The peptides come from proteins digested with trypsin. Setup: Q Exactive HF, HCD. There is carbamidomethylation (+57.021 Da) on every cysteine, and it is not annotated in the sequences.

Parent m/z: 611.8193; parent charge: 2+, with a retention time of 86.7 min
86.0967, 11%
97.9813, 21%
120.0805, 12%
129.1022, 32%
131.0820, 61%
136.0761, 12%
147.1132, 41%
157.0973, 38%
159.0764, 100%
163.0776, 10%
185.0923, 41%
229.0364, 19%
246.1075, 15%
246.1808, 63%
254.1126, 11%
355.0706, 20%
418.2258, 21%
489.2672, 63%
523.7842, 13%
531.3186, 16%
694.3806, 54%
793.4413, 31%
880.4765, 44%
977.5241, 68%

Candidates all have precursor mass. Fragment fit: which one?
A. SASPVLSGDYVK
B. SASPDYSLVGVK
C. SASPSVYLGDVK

Best fit: C
A count of matched b and y ions gives 7 for A, 7 for B and 11 for C.

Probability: 0.99
Identified fragments: 147.1132 [y(1)]; 246.1808 [y(2)]; 418.2258 [y(4)]; 531.3186 [y(5)]; 694.3806 [y(6)]; 793.4413 [y(7)]; 880.4765 [y(8)]; 977.5241 [y(9)]; 489.2672 [y(9)++]; 159.0764 [b(2)]; 246.1075 [b(3)]; 129.1022 [y(1)-H2O]; 523.7842 [y(10)-H2O++]; 131.0820 [a(2)]; 157.0973 [internal SP-CO]; 185.0923 [internal SP]; 86.0967 [L/I immonium]; 136.0761 [Y immonium]